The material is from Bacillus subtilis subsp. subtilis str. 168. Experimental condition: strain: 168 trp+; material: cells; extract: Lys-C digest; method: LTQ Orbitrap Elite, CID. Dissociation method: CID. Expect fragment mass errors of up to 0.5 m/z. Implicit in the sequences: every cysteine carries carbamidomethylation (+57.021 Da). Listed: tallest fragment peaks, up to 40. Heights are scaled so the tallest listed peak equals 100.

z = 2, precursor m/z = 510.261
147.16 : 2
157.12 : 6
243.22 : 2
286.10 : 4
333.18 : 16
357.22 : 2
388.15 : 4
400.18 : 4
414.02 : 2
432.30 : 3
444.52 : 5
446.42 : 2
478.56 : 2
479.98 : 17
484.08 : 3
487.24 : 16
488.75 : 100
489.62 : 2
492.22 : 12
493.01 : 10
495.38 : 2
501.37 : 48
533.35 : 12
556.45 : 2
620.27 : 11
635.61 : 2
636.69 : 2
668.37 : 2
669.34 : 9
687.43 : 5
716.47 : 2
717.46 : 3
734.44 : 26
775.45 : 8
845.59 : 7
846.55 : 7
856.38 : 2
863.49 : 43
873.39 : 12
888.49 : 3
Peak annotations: 147.16 (y1 +K), 333.18 (y2 +W), 446.42 (y3 +I), 533.35 (y4 +S), 620.27 (y5 +S), 734.44 (y6 +N), 863.49 (y7 +E), 432.30 (y7^2), 157.12 (b1 +[+43.0058]-L), 286.10 (b2 +E), 400.18 (b3 +N), 487.24 (b4 +S), 687.43 (b6 +SI), 873.39 (b7 +W), 716.47 (y6-H2O), 717.46 (y6-NH3), 846.55 (y7-NH3), 669.34 (b6-H2O), 856.38 (b7-NH3), 501.37 (prec-H2O^2)
Match: [+43.0058]-LENSSIWK
Probability: 85%
Runners-up: something else (15%)
Cleavages seen: 7 of 7
Order taken from the database: none